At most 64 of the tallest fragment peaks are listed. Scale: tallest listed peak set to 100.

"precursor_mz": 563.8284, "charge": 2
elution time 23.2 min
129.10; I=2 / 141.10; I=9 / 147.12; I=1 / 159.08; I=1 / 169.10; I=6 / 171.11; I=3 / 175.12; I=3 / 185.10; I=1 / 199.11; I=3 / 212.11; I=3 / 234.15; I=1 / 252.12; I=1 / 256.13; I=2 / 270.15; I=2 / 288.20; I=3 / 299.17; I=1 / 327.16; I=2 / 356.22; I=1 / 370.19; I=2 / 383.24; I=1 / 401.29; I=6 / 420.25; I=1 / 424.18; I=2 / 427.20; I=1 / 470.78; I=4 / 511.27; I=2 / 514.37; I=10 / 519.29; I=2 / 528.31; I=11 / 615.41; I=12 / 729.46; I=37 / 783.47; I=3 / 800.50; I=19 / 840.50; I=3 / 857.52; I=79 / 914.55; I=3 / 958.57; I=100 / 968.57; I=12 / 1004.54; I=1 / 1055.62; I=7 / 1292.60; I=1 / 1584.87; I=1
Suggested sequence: no reliable match

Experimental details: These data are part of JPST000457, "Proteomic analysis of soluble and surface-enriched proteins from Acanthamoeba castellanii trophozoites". Conditions of this sample: organism: Acanthamoeba castellanii; material: trophozoite cells; method: SDS-PAGE gel bands, nanoESI LC-MS/MS. For digestion, trypsin was used.